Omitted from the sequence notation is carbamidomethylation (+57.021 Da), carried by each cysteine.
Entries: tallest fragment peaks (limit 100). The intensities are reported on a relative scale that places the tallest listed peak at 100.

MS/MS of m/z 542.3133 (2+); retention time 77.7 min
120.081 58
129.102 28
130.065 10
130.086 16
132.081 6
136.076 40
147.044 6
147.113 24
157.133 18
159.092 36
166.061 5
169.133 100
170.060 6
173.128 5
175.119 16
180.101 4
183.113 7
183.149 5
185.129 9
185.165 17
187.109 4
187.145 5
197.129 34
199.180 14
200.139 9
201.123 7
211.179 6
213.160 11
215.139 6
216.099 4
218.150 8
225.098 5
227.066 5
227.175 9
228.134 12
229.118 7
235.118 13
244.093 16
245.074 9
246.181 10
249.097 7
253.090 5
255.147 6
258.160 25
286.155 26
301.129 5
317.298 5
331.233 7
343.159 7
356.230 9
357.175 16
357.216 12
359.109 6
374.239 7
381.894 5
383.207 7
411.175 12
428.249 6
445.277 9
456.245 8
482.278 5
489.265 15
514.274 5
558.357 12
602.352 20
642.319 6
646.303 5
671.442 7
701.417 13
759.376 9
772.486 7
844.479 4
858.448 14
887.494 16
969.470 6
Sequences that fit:
- PVWVIDQVK [firm, 99%]
Elemental formula: C52H82N12O13
Error: -0.4 ppm
Share of listed intensity explained: 41%
Protein's organism: Proteus mirabilis
Order taken from the database: P1-V2
Ion assignments: 169.13 (a2+), 159.09 (W immonium), 197.13 (b2+), 129.10 (y1-H2O+), 147.11 (y1+), 602.35 (y5+), 130.09 (y1-NH3+), 357.18 (int. IDQ), 887.49 (y7+), 489.27 (y4+), 701.42 (y6+), 357.22 (y3-NH3+), 246.18 (y2+), 356.23 (y3-H2O+), 456.25 (int. VIDQ), 374.24 (y3+), 383.21 (b3+), 343.16 (int. DQV), 482.28 (b4+)

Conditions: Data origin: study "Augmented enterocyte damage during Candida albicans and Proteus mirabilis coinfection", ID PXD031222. Species in the dataset: Candida albicans and Proteus mirabilis HI4320. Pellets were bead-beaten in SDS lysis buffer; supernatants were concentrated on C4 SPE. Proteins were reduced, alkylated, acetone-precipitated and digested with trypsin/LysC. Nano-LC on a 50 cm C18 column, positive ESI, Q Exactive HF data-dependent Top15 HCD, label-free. The proteins underwent trypsin digestion. Note that the instrument was Q Exactive HF.